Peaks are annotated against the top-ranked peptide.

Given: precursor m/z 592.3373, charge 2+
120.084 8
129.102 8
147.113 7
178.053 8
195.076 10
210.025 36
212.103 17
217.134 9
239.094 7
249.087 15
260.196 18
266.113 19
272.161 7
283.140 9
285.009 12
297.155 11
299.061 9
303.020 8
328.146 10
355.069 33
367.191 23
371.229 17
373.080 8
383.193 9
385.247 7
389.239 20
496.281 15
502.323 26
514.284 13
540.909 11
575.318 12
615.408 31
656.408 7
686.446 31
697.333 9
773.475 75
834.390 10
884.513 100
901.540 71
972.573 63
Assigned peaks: y1 147.113; y2 260.196; y3 389.239; y4 502.323; y5 615.408; y6 686.446; y7 773.475; y8 901.540; y9 972.573; b2 212.103; b3 283.140; y1-H2O 129.102; y3-H2O 371.229; y8-NH3 884.513; b2-NH3 195.076; b3-NH3 266.113; internal-SAL 272.161; internal-PAQ 297.155; internal-SALL 385.247
Top candidate: NPAQSALLELK (99%)
Mods: none | Theoretical neutral mass: 1182.6608 Da | Matched intensity: 67% | Bond coverage: 9 of 10 | Protein match: Betaine lipid synthase (BTA1, Q6DN05) | Location: 343-353 | Taxon: Chlamydomonas reinhardtii | Peptide ends: one end was not made by the enzyme

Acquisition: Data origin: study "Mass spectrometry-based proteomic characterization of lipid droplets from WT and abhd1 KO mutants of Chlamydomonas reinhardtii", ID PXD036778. Taxon: Chlamydomonas reinhardtii. Recorded for this sample: material: isolated lipid droplets; treatment: nitrogen starvation; genotype: abhd1-1 knockout. Digested with trypsin. Instrument used: Q Exactive HF.